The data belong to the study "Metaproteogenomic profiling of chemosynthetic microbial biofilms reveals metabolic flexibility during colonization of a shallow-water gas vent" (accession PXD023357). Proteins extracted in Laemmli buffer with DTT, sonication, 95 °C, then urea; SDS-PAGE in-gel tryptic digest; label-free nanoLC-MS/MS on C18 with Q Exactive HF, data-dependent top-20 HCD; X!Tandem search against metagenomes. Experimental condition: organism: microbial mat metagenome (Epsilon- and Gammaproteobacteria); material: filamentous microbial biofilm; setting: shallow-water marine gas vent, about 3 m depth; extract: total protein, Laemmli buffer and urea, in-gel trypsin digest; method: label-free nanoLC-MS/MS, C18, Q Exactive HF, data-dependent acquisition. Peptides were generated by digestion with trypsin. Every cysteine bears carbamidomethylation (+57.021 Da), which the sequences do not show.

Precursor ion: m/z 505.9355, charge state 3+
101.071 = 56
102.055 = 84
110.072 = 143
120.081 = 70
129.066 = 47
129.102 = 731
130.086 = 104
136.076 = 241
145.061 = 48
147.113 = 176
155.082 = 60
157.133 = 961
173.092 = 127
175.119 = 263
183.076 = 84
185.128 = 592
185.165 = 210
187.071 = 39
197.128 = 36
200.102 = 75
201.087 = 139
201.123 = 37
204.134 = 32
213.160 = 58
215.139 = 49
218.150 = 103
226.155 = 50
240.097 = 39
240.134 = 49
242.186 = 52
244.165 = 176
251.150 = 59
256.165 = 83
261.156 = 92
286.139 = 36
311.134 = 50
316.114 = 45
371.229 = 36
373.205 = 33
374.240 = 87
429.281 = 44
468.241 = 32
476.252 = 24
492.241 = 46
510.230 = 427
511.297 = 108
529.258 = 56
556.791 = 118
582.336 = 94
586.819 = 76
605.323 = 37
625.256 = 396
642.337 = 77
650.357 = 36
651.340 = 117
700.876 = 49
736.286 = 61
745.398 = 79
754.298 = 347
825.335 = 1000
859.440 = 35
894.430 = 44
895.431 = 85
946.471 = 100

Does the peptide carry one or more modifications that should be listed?
No.

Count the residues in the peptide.
The peptide is 14 residues long.

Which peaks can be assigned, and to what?
147.11 is y1 +K | 204.13 is y2 +G | 261.16 is y3 +G | 374.24 is y4 +L | 511.30 is y5 +H | 582.34 is y6 +A | 745.40 is y7 +Y | 373.21 is y7^2+ | 859.44 is y8 +N | 946.47 is y9 +S | 468.24 is y13^3+ | 242.19 is b2 +LK | 371.23 is b3 +E | 129.10 is y1-H2O | 130.09 is y1-NH3 | 529.26 is y10-NH3^2+ | 101.07 is imm Q | 102.06 is imm E | 110.07 is imm H | 136.08 is imm Y

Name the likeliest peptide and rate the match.
LKEAQSNYAHLGGK
Chance of being right: 0.99